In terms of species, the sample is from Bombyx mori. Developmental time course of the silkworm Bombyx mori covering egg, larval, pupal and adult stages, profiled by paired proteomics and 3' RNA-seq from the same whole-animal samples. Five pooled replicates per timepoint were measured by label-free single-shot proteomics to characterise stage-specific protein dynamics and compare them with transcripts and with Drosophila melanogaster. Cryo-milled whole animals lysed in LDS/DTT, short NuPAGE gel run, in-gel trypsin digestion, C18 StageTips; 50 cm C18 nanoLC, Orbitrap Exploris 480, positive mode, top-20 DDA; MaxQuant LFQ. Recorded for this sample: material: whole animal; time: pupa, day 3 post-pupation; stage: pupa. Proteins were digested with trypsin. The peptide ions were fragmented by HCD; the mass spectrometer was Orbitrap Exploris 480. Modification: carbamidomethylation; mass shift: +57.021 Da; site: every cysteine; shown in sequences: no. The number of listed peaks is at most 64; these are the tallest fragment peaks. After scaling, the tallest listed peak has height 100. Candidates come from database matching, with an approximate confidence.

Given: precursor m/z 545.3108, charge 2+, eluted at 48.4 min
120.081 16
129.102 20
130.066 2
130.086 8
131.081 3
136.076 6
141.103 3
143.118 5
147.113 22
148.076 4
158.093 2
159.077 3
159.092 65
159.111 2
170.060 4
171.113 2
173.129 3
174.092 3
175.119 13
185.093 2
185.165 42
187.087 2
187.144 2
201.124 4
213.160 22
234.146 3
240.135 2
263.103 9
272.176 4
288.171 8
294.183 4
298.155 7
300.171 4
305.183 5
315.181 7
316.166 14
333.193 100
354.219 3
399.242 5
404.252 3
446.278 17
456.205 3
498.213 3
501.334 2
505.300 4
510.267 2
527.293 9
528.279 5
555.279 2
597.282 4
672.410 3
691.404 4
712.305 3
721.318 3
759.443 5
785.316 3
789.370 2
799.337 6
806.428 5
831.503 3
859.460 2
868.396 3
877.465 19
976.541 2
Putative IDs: {"LVADSVTVASK": "confident"}
Modifications: none | Chemical formula: C47H84N12O17 | Calculated mass: 1088.6077 Da | Mass error: -0.6 ppm | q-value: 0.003
Annotated peaks:
120.081 16 n/a
129.102 20 y1-H2O
130.066 2 n/a
130.086 8 y1-NH3
131.081 3 n/a
136.076 6 n/a
141.103 3 n/a
143.118 5 n/a
147.113 22 y1
148.076 4 n/a
158.093 2 n/a
159.077 3 n/a
159.092 65 n/a
159.111 2 n/a
170.060 4 n/a
171.113 2 n/a
173.129 3 n/a
174.092 3 n/a
175.119 13 n/a
185.093 2 n/a
185.165 42 a2
187.087 2 n/a
187.144 2 n/a
201.124 4 n/a
213.160 22 b2
234.146 3 y2
240.135 2 n/a
263.103 9 n/a
272.176 4 n/a
288.171 8 n/a
294.183 4 n/a
298.155 7 n/a
300.171 4 n/a
305.183 5 y3
315.181 7 n/a
316.166 14 n/a
333.193 100 n/a
354.219 3 n/a
399.242 5 n/a
404.252 3 y4
446.278 17 n/a
456.205 3 n/a
498.213 3 n/a
501.334 2 n/a
505.300 4 y5
510.267 2 n/a
527.293 9 n/a
528.279 5 n/a
555.279 2 n/a
597.282 4 n/a
672.410 3 n/a
691.404 4 y7
712.305 3 n/a
721.318 3 n/a
759.443 5 n/a
785.316 3 n/a
789.370 2 n/a
799.337 6 n/a
806.428 5 y8
831.503 3 n/a
859.460 2 y9-H2O
868.396 3 n/a
877.465 19 y9
976.541 2 y10